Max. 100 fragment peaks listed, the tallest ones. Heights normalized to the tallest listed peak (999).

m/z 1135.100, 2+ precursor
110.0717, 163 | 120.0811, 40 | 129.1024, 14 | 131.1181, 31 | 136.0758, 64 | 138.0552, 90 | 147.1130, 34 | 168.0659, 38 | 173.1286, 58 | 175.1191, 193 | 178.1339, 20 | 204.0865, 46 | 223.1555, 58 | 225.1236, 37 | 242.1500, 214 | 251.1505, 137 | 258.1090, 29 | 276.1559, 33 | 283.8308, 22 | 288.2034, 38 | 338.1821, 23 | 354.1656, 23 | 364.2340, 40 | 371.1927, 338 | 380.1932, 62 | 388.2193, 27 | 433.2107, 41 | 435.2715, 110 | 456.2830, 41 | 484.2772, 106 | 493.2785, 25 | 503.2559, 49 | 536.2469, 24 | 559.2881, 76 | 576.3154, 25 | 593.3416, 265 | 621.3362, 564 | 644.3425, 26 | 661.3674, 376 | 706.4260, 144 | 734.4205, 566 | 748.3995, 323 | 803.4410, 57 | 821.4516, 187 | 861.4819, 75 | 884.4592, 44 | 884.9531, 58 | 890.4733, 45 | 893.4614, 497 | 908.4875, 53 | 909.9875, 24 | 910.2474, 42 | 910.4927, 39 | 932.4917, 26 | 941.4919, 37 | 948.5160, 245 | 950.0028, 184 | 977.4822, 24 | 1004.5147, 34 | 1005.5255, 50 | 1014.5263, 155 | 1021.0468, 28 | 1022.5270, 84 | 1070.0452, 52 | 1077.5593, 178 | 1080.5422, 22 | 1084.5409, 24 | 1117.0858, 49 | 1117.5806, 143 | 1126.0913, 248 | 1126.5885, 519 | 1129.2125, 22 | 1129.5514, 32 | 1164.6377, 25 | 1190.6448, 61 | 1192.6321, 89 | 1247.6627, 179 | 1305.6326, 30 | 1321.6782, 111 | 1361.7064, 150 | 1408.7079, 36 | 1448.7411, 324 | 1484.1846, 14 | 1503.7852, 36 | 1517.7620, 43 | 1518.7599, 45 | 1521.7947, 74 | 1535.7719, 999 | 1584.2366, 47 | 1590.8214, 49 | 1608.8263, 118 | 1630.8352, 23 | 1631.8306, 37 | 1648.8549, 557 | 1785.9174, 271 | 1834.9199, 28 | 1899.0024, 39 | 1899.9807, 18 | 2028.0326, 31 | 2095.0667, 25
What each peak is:
175.1191 → y1 +R
288.2034 → y2 +L
435.2715 → y3 +F
661.3674 → y5 +PE
748.3995 → y6 +S
861.4819 → y7 +L
948.5160 → y8 +S
1077.5593 → y9 +E
1190.6448 → y10 +L
1247.6627 → y11 +G
1361.7064 → y12 +N
1448.7411 → y13 +S
1535.7719 → y14 +S
1648.8549 → y15 +L
1785.9174 → y16 +H
893.4614 → y16++
1899.0024 → y17 +L
950.0028 → y17++
2028.0326 → y18 +E
1014.5263 → y18++
242.1500 → b2 +LQ
371.1927 → b3 +E
484.2772 → b4 +L
621.3362 → b5 +H
734.4205 → b6 +L
821.4516 → b7 +S
908.4875 → b8 +S
1022.5270 → b9 +N
1192.6321 → b11 +GL
1321.6782 → b12 +E
1408.7079 → b13 +S
1521.7947 → b14 +L
1608.8263 → b15 +S
1834.9199 → b17 +PE
2095.0667 → b19 +FL
644.3425 → y5-NH3
1517.7620 → y14-H2O
1630.8352 → y15-H2O
1631.8306 → y15-NH3
884.4592 → y16-H2O++
884.9531 → y16-NH3++
941.4919 → y17-NH3++
1005.5255 → y18-H2O++
1070.0452 → y19-NH3++
225.1236 → b2-NH3
354.1656 → b3-NH3
803.4410 → b7-H2O
890.4733 → b8-H2O
1004.5147 → b9-H2O
1503.7852 → b14-H2O
1590.8214 → b15-H2O
456.2830 → a4
593.3416 → a5
706.4260 → a6
1164.6377 → a11
1126.0913 → prec-H2O++
1126.5885 → prec-NH3++
223.1555 → int. LH-CO
251.1505 → int. LH
258.1090 → int. QE
338.1821 → int. HLS
364.2340 → int. LHL
380.1932 → int. ELH
493.2785 → int. ELHL
110.0717 → immonium H
120.0811 → immonium F
1518.7599 → y14-H2O 13C
Best hit: LQELHLSSNGLESLSPEFLR
Confidence in the match: near certain
Modifications: none
Calculated mass: 2268.1750 Da
Matched intensity: 89%
Bond coverage: 17 of 19
Protein: Leucine-rich alpha-2-glycoprotein (LRG1, P02750)
Location: 94-113
Neutral mass: 2268.185 Da
Residues the ladder does not order: L1-Q2, P16-E17

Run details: Sample organism: Homo sapiens. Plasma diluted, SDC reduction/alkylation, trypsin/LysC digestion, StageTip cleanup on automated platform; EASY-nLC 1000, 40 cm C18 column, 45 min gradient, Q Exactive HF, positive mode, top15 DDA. Sample conditions: material: blood plasma. The digestion used trypsin. Acquired with HCD fragmentation.